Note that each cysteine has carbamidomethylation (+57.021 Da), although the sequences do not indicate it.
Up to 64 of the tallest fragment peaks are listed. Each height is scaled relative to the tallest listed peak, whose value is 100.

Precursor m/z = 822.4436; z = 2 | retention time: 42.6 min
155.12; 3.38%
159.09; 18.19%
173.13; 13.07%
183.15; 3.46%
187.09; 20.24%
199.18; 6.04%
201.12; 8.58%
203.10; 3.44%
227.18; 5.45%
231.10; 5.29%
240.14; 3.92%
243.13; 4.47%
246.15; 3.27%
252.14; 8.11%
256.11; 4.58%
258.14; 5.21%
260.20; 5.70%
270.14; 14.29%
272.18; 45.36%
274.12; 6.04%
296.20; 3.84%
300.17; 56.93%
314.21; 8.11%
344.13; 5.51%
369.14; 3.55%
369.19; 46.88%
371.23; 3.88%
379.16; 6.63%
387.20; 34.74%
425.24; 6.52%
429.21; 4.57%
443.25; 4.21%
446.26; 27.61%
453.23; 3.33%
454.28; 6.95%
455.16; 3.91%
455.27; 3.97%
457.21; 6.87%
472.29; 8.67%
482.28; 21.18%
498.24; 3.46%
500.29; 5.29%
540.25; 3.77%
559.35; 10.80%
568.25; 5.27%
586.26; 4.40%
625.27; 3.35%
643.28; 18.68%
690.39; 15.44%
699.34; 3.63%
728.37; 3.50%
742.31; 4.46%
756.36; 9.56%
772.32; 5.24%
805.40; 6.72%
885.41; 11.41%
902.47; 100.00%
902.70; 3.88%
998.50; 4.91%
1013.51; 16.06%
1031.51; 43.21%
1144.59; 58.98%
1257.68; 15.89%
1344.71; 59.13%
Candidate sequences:
* LWSIIEPDMIGEIK - 0.99
Modified residues: none
Molecular formula: C76H122N16O22S
Share of listed intensity explained: 80%
Cleavages seen: 10 of 13
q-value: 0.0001
Precursor neutral mass: 1642.873 Da
Peak assignments: 902.47 = y8; 1344.71 = y12; 1144.59 = y10; 300.17 = b2; 369.19 = b3-H2O; 272.18 = a2; 1031.51 = y9; 387.20 = b3; 446.26 = y4; 482.28 = b4-H2O; 643.28 = int(PDMIGE); 159.09 = W immonium; 1013.51 = y9-H2O; 1257.68 = y11; 690.39 = y6; 173.13 = int(SI-CO); 559.35 = y5; 472.29 = a4; 201.12 = int(SI); 314.21 = int(SII); 457.21 = int(PDMI); 805.40 = y7; 199.18 = int(II-CO); 274.12 = int(WS); 260.20 = y2; 344.13 = int(PDM); 227.18 = int(II); 500.29 = b4; 256.11 = int(WS-H2O); 243.13 = int(IE); 443.25 = int(SIIE); 371.23 = y3-H2O; 296.20 = int(SII-H2O)

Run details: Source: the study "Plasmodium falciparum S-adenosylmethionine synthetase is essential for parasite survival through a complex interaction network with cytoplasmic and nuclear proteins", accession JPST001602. Conditions of this sample: organism: Plasmodium falciparum; strain: NF54; extract: streptavidin pull-down of biotinylated proteins; method: nanoLC-MS/MS Orbitrap Exploris 480 DDA positive mode. The enzyme used for digestion was trypsin. The technique used to fragment the peptides was HCD.